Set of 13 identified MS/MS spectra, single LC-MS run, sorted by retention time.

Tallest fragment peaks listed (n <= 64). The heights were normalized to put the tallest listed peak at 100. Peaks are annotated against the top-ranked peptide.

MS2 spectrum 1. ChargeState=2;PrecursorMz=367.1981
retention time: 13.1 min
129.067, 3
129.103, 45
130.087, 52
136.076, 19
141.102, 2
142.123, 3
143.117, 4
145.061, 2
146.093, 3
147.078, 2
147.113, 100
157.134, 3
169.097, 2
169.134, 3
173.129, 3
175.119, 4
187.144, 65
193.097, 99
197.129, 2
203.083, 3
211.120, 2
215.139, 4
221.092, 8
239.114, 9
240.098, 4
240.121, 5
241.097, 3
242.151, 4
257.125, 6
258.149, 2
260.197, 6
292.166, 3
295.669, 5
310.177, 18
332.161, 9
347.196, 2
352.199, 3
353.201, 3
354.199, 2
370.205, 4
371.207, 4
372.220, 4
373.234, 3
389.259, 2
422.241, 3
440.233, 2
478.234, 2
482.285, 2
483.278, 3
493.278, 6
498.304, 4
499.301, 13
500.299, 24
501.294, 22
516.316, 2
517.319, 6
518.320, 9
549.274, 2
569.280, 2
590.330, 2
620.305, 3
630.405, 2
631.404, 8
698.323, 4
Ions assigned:
  147.11 y1+
  130.09 y1-NH3+
  129.10 y1-H2O+
  620.31 y6+
  157.13 a2+
  569.28 b6-H2O+
  549.27 y5+
  258.15 y2-H2O+
  347.20 y3+
  440.23 b5-H2O+
  478.23 y4+
Match: LAAMAEK (prob. 99%)

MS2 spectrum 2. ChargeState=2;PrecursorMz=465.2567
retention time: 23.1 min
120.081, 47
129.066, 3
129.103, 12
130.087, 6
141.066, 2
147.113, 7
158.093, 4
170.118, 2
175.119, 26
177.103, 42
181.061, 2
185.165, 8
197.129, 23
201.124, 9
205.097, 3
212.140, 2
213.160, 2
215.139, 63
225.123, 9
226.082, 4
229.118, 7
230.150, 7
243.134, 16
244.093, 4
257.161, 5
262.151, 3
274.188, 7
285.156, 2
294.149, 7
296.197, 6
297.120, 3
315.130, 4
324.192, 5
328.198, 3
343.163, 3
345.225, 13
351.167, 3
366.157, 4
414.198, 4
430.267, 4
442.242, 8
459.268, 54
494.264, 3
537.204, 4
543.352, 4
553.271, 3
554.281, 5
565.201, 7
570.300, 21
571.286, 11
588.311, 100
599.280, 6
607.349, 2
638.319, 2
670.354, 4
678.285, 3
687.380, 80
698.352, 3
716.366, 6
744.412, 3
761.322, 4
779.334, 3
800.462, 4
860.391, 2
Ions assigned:
  588.31 y5+
  687.38 y6+
  215.14 a2+
  459.27 y4+
  175.12 y1+
  570.30 y5-H2O+
  243.13 b2+
  345.23 y3+
  571.29 y5-NH3+
  225.12 b2-H2O+
  201.12 VE-CO internal
  185.17 LV-CO internal
  442.24 y4-NH3+
  274.19 y2+
  229.12 VE internal
  257.16 y2-NH3+
  324.19 b3-H2O+
  414.20 VENA internal
  158.09 y1-NH3+
  315.13 ENA internal
  244.09 EN internal
  226.08 EN-H2O internal
  800.46 y7+
  670.35 y6-NH3+
  343.16 VEN internal
  297.12 ENA-H2O internal
  328.20 y3-NH3+
  285.16 NAV internal
  638.32 b6-H2O+
  213.16 LV internal
Match: ELVENAVR (prob. 99%)

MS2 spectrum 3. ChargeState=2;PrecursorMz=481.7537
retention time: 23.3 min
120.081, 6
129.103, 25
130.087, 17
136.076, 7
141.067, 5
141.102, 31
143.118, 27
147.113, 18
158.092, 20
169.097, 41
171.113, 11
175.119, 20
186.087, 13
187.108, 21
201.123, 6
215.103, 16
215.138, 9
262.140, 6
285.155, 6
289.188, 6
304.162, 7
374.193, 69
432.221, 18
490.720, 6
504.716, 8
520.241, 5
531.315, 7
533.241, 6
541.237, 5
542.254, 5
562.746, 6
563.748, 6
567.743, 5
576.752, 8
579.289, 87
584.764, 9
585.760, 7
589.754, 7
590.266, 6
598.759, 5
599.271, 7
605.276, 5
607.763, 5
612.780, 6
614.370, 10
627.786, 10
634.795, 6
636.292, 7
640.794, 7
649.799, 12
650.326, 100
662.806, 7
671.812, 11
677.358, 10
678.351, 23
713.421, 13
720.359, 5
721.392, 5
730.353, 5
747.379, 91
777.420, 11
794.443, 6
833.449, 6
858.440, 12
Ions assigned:
  129.10 y1-H2O+
  678.35 y6+
  158.09 a2+
  147.11 y1+
  130.09 y1-NH3+
  186.09 b2+
  713.42 y7-CH4SO+
  777.42 y7+
  531.32 y5+
  289.19 y3+
  201.12 y2-NH3+
  285.16 b3+
Match: NAVM(+15.99)ELAAK (prob. 90%)
Probably co-isolated: VDPAFQER, charge 2, m/z 481.24; its peaks: y1+ 175.12, b2+ 215.10, y2+ 304.16, y3+ 432.22, y4+ 579.29, y5+ 650.33, y6+ 747.38

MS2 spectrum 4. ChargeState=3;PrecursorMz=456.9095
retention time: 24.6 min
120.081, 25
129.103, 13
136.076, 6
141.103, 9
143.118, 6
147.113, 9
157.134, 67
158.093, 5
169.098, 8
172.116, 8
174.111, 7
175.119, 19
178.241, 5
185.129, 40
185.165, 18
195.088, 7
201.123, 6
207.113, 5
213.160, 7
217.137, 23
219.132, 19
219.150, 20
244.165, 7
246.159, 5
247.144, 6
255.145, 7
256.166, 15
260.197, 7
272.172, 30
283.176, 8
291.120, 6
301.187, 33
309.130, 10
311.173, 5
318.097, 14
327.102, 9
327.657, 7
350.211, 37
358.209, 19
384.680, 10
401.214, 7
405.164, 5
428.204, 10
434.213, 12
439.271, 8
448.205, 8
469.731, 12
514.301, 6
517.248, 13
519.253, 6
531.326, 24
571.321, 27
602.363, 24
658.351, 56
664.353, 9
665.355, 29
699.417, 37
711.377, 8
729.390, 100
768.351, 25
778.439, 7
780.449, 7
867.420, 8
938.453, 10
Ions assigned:
  768.35 y8+
  120.08 F immonium
  219.15 a2+
  175.12 y1+
  517.25 y5+
  469.73 y10++
  434.21 y9++
  938.45 y10+
  384.68 y8++
  867.42 y9+
  327.66 y6++
  247.14 b2+
  158.09 y1-NH3+
Match: FVAIAVGGHGGNNR (prob. 99%)
Probably co-isolated: ALASGIEPR, charge 2, m/z 457.26; its peaks: b2+ 185.13, b3+ 256.17, y2+ 272.17, y3+ 401.21, y4+ 514.30, y5+ 571.32, y6+ 658.35, y7+ 729.39

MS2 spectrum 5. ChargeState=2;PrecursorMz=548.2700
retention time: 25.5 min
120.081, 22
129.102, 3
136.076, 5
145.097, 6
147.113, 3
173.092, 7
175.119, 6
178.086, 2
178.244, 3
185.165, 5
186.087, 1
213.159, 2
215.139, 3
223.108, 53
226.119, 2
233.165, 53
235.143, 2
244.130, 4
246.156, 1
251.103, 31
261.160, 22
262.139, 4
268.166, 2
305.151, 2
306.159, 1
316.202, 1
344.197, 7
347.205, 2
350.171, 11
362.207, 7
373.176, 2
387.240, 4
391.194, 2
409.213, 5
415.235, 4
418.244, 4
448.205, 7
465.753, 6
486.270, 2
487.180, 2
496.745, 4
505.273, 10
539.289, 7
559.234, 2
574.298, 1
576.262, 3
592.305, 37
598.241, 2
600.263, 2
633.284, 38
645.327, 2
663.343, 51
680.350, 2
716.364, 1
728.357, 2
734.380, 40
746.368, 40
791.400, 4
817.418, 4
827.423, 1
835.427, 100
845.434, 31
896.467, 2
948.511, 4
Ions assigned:
  223.11 a2+
  746.37 y7+
  633.28 y6+
  251.10 b2+
  845.43 y8+
  350.17 b3+
  448.21 y4+
  136.08 Y immonium
  262.14 y2+
  244.13 y2-H2O+
  129.10 y1-H2O+
  576.26 y5+
  147.11 y1+
  559.23 y5-NH3+
  728.36 y7-H2O+
  827.42 y8-H2O+
Match: SYVLGQGEDK (prob. 99%)

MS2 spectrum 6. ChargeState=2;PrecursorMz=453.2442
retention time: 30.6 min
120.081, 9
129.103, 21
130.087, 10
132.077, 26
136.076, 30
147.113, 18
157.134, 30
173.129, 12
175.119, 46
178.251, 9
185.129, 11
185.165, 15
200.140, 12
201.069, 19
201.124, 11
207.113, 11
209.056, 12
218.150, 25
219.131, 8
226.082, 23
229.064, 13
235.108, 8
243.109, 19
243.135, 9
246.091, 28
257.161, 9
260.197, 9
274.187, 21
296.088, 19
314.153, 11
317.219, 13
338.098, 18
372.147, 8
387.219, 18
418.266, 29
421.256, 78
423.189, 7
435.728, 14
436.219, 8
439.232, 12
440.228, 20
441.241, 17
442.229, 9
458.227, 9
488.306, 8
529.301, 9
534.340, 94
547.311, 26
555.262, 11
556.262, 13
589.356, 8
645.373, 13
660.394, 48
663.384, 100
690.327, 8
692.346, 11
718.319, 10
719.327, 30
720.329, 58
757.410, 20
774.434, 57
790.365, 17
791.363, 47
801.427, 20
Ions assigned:
  774.43 y7+
  660.39 y6+
  418.27 y4+
  246.09 b2+
  547.31 y5+
  218.15 y2+
  129.10 y1-H2O+
  757.41 y7-NH3+
  147.11 y1+
  317.22 y3+
  229.06 b2-NH3+
  200.14 y2-H2O+
  201.12 y2-NH3+
  130.09 y1-NH3+
  529.30 y5-H2O+
  458.23 NLET internal
Match: MNLETVAK (prob. 99%)

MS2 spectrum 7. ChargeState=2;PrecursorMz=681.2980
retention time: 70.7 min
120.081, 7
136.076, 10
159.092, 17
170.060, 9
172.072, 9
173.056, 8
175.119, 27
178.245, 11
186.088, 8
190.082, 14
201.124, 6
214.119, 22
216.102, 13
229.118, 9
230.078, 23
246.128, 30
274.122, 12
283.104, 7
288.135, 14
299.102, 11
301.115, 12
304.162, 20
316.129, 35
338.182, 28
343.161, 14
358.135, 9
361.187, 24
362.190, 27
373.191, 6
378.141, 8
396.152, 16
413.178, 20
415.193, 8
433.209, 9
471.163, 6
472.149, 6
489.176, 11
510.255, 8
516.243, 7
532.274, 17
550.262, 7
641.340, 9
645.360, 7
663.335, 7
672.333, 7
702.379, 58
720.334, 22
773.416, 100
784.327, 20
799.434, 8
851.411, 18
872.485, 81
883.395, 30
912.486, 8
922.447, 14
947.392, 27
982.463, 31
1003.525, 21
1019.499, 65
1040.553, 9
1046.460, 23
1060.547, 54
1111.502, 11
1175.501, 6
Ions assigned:
  316.13 b2+
  982.46 y8-CH4SO+
  883.40 y7-CH4SO+
  175.12 y1+
  947.39 y7+
  1046.46 y8+
  720.33 y6-CH4SO+
  784.33 y6+
  159.09 W immonium
  288.14 a2+
  1111.50 y9-CH4SO+
  136.08 Y immonium
  415.19 b3+
  120.08 F immonium
  1175.50 y9+
Match: WEVYGEEM(+15.99)FR (prob. 99%)
Probably co-isolated: DGQGMVAGIVEER, charge 2, m/z 680.83; its peaks: b2+ 173.06, b3+ 301.12, y2+ 304.16, b4+ 358.14, b5+ 489.18, y4+ 532.27, y5+ 645.36, y6+ 702.38, y7+ 773.42, y8+ 872.49, y9+ 1003.53, y10+ 1060.55

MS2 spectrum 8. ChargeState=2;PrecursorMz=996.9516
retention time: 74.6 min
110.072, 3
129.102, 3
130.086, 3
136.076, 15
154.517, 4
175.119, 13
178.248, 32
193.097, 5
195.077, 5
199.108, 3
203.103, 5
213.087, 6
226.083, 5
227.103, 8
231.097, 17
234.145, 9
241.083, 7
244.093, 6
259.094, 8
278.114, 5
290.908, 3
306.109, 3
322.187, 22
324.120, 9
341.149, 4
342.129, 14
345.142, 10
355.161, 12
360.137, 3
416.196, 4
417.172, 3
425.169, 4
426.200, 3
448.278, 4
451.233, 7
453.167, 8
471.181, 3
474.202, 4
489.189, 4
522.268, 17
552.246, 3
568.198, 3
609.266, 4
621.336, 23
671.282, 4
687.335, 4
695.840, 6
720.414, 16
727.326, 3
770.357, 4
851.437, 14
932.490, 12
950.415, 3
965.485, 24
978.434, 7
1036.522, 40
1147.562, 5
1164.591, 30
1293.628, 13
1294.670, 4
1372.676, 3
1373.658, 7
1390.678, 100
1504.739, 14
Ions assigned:
  1390.68 y12+
  1036.52 y9+
  1164.59 y10+
  965.49 y8+
  621.34 y5+
  322.19 y2+
  522.27 y4+
  231.10 a2+
  720.41 y6+
  1504.74 y13+
  851.44 y7+
  342.13 b3-H2O+
  1293.63 y11+
  175.12 y1+
  355.16 PEQ internal
  345.14 TEN internal
  259.09 b2+
  227.10 PE internal
  241.08 b2-H2O+
  451.23 y3+
  1373.66 y12-NH3+
  695.84 y12++
  244.09 EN internal
  1147.56 y10-NH3+
  226.08 EN-H2O internal
  416.20 ANMV internal
  671.28 PEQANM internal
  687.34 y12-NH3++
  341.15 ENP internal
  489.19 b4+
  199.11 PE-CO internal
  1372.68 y12-H2O+
  360.14 b3+
  426.20 PEQA internal
  471.18 b4-H2O+
Match: EETENPEQANMVVAEFR (prob. 99%)

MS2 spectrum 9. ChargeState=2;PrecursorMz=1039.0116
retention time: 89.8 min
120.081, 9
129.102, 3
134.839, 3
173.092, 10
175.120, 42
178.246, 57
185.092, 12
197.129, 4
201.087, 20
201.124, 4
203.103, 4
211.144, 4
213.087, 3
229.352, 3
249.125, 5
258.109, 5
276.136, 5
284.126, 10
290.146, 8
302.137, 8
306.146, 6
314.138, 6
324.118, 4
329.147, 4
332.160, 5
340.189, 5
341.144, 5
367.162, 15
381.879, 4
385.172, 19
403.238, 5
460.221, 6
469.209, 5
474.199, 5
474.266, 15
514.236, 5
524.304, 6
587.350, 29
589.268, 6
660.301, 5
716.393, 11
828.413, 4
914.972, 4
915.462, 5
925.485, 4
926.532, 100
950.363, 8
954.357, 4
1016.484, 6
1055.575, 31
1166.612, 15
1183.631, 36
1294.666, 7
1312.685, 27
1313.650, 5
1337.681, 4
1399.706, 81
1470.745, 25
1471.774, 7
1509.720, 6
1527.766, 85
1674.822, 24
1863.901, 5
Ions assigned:
  926.53 y8+
  1527.77 y14+
  1399.71 y12+
  175.12 y1+
  1183.63 y10+
  1055.58 y9+
  587.35 y5+
  1312.69 y11+
  1470.75 y13+
  1674.82 y15+
  201.09 b2+
  385.17 b4-H2O+
  474.27 y4+
  1166.61 y10-NH3+
  185.09 TT-H2O internal
  716.39 y6+
  173.09 a2+
  284.13 b3-H2O+
  120.08 F immonium
  290.15 y2+
  302.14 b3+
  1294.67 y11-H2O+
  589.27 b6-H2O+
  306.15 TFG internal
  249.13 TF internal
  276.14 FGA internal
  660.30 b7-H2O+
  258.11 EQ internal
  340.19 EPL internal
  203.10 TT internal
  211.14 PL internal
Match: AETTFGASEQEPLELALDR (prob. 99%)

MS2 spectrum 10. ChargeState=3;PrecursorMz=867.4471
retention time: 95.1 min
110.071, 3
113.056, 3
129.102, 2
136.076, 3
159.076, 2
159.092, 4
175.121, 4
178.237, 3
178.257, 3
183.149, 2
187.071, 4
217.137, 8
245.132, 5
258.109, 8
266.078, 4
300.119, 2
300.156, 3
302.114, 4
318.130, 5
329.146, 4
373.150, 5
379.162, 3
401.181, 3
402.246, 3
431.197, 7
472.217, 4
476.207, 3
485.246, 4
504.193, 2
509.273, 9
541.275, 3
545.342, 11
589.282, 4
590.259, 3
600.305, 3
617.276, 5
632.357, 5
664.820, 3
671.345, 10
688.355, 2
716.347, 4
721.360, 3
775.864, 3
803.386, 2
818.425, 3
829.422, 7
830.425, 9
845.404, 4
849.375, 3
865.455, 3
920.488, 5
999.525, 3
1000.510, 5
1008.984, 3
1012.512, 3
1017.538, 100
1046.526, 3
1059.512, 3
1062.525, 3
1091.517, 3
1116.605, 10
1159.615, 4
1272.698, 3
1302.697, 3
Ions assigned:
  632.36 y6+
  1159.62 y11+
  175.12 y1+
  664.82 b12++
  1046.53 y10+
  721.36 b7+
  110.07 H immonium
  1272.70 y12+
  818.43 y8+
  600.31 b11++
  1062.53 b10+
Match: IENHAGVNNIHEILEVADGVMVAR (prob. 90%)
Probably co-isolated: MLADWVPPYDATVVR, charge 2, m/z 866.94; its peaks: b2+ 245.13, b4+ 431.20, y5+ 545.34, b5+ 617.28, b6+ 716.35, y8+ 920.49, y9+ 1017.54, y10+ 1116.61

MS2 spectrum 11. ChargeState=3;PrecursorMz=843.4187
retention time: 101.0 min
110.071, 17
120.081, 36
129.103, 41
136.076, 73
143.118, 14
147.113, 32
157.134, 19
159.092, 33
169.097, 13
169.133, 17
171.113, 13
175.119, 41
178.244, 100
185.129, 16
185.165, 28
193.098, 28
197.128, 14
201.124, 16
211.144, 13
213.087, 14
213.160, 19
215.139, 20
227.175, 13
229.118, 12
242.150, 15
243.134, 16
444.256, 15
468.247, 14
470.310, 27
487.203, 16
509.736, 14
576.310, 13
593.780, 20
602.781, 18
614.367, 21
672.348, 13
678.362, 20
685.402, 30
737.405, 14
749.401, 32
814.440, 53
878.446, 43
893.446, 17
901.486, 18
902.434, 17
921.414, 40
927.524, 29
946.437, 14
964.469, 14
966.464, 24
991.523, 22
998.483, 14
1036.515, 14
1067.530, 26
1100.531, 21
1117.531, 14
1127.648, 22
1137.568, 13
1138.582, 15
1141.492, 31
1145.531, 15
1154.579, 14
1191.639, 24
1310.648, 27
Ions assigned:
  136.08 Y immonium
  814.44 y8-CH4SO+
  878.45 y8+
  175.12 y1+
  749.40 y7+
  1141.49 b11+
  685.40 y7-CH4SO+
  927.52 y9-CH4SO+
  193.10 a2+
  1191.64 y11+
  1127.65 y11-CH4SO+
  991.52 y9+
  678.36 y6+
  110.07 H immonium
  242.15 AAV internal
  444.26 y4-CH4SO+
  1154.58 y22++
Match: GYPDGGLHTDQPVSLLEAAVM(+15.99)VSR (prob. 90%)

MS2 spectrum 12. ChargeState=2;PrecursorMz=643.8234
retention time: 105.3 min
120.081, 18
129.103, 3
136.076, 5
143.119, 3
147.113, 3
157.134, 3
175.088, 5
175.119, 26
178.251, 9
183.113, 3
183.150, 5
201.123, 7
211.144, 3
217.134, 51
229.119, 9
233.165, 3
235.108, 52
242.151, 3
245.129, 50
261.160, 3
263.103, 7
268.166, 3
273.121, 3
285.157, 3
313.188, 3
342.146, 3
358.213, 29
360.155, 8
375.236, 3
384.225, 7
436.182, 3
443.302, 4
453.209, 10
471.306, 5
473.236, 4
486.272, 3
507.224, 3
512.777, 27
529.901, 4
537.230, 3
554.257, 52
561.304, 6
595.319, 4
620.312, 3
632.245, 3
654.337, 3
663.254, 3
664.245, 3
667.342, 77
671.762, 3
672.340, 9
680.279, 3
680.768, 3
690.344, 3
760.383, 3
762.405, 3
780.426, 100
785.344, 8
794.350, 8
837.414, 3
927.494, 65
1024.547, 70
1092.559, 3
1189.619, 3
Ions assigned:
  780.43 y6+
  667.34 y5+
  1024.55 y8+
  927.49 y7+
  554.26 y4+
  235.11 a2+
  217.13 FP-CO internal
  245.13 FP internal
  358.21 PFL internal
  512.78 y8++
  175.12 y1+
  120.08 F immonium
  453.21 y3+
  360.16 b3+
  263.10 b2+
  136.08 Y immonium
  507.22 b4+
  273.12 y2-NH3+
  537.23 y4-NH3+
  436.18 y3-NH3+
  233.17 FL-CO internal
  342.15 b3-H2O+
  261.16 FL internal
  620.31 b5+
Match: DFPFLITYDR (prob. 99%)

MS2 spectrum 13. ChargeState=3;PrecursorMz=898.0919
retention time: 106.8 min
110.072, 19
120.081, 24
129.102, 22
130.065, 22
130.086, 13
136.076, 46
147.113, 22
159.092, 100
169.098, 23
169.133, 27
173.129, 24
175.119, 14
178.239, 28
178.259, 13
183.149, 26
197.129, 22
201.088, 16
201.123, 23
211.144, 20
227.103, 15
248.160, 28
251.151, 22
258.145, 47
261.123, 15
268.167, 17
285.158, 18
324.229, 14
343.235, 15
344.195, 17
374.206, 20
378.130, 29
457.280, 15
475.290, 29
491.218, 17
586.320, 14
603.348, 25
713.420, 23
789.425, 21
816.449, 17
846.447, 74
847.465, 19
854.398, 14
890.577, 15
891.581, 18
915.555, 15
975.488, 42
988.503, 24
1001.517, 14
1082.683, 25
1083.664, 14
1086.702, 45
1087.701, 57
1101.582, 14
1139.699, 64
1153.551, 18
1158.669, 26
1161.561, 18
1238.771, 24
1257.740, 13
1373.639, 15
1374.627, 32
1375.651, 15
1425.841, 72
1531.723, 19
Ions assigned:
  159.09 W immonium
  846.45 y7+
  136.08 Y immonium
  975.49 y8+
  475.29 y4+
  248.16 y2+
  603.35 y5+
  988.50 b9+
  147.11 y1+
  129.10 y1-H2O+
  789.43 y6+
  374.21 b3+
  1531.72 b14+
  1161.56 y9+
  816.45 b7+
  457.28 y4-H2O+
  343.24 y3-H2O+
  261.12 b2+
  1101.58 b10+
  586.32 y5-NH3+
  324.23 PII internal
  130.09 y1-NH3+
Match: YPIISIEDGLAEDDWEGWQNLTK (prob. 90%)
Probably co-isolated: SLGIPAVSGVTNLLDLVK, charge 2, m/z 898.53; its peaks: b2+ 201.12, b3+ 258.15, y8+ 915.56, y11+ 1158.67, y12+ 1257.74

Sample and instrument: Origin (species): Moorella thermoacetica ATCC 39073. Experimental condition: strain: ATCC 39073. Protein digestion was performed with trypsin. Spectra were acquired by HCD fragmentation; the instrument was Orbitrap Fusion Lumos.